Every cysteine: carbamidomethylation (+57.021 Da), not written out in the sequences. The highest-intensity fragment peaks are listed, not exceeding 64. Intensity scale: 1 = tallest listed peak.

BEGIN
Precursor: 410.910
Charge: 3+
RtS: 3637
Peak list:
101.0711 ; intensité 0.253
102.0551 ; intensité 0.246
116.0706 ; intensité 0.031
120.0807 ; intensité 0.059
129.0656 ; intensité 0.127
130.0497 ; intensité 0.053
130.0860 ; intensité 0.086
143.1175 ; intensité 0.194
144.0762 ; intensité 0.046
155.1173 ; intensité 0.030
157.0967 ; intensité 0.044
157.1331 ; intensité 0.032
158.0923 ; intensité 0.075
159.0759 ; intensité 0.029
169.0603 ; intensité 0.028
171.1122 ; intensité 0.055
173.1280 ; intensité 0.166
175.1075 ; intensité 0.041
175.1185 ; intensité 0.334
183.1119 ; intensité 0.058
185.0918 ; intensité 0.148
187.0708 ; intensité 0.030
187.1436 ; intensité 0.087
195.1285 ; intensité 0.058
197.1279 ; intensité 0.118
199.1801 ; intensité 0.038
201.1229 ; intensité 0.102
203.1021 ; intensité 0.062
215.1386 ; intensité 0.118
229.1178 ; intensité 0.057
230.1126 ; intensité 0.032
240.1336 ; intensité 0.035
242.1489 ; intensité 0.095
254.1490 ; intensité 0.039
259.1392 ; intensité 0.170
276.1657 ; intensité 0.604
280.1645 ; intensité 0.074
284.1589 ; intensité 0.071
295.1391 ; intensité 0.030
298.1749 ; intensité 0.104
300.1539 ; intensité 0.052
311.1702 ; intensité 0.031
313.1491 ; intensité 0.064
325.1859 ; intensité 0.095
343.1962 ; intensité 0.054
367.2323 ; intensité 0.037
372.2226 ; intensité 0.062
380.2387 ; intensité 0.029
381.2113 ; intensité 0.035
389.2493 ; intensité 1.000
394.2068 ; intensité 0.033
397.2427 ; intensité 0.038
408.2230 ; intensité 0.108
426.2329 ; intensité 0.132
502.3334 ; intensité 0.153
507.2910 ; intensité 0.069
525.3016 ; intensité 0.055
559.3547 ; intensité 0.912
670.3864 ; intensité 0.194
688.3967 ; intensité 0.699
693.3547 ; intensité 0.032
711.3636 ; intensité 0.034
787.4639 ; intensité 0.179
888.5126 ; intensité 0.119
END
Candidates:
#1 GALTTVEGLITR (confidence 0.90)
PTMs: none | Matched intensity: 85% | Backbone bonds with an ion: 10 of 11 | Measured neutral mass: 1229.708 Da | Order not shown by the fragments: G1-A2
Interpreted peaks:
y1 175.1185
y2 276.1657
y3 389.2493
y3^2+ 195.1285
y4 502.3334
y5 559.3547
y6 688.3967
y7 787.4639
y8 888.5126
b2 129.0656
b3 242.1489
b4 343.1962
y1-NH3 158.0923
y2-NH3 259.1392
y3-NH3 372.2226
y6-H2O 670.3864
b4-H2O 325.1859
b5-H2O 426.2329
b6-H2O 525.3016
b8-H2O 711.3636
a2 101.0711
internal GL-CO 143.1175
internal EG-CO 159.0759
internal EG-H2O 169.0603
internal GL 171.1122
internal TV-CO 173.1280
internal TT-CO 175.1075
internal TV-H2O 183.1119
internal TT-H2O 185.0918
internal EG 187.0708
internal LT-CO 187.1436
internal LT-H2O 197.1279
internal TV 201.1229
internal TT 203.1021
internal LT 215.1386
internal VE 229.1178
internal EGL 300.1539
Imm-E 102.0551

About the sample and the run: Sample organism: Homo sapiens. Sample details: strain: HEK293; material: cells; extract: total proteome; method: SILAC labelling; fraction: 02. The protein sample was treated with trypsin for digestion. Fragmentation mode: HCD.